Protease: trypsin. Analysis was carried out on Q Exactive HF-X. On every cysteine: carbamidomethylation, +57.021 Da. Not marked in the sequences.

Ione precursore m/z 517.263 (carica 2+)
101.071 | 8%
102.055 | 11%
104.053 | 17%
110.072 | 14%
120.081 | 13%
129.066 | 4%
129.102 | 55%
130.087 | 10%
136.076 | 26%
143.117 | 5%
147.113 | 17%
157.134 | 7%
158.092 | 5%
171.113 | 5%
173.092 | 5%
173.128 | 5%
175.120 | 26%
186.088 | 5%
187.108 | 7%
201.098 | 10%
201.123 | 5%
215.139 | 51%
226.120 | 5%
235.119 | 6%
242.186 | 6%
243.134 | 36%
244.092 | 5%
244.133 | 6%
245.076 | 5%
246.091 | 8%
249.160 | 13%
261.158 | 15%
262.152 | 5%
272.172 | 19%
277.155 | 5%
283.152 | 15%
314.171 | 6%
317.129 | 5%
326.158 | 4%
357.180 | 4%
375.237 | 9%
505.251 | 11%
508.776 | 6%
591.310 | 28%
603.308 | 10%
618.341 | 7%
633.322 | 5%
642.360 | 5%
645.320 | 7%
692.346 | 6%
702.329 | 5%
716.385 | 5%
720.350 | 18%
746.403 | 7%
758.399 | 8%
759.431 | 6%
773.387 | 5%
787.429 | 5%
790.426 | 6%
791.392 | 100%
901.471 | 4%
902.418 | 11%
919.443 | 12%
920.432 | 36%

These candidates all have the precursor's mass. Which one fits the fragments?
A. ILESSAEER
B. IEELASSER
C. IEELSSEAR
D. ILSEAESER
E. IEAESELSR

Final answer: E, IEAESELSR. Compare the matched b and y ions: 2 for A, 4 for B, 4 for C, 2 for D and 9 for E.

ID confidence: 0.99
Fragment ions:
- imm E, 102.055
- y1-NH3, 158.092
- int. LS-CO, 173.128
- y1, 175.120
- int. LS, 201.123
- a2, 215.139
- b2, 243.134
- y4-NH3^2, 244.133
- y2, 262.152
- b3, 314.171
- y3, 375.237
- y5, 591.310
- y6, 720.350
- y7-H2O, 773.387
- y7, 791.392
- y8-H2O, 902.418
- y8, 920.432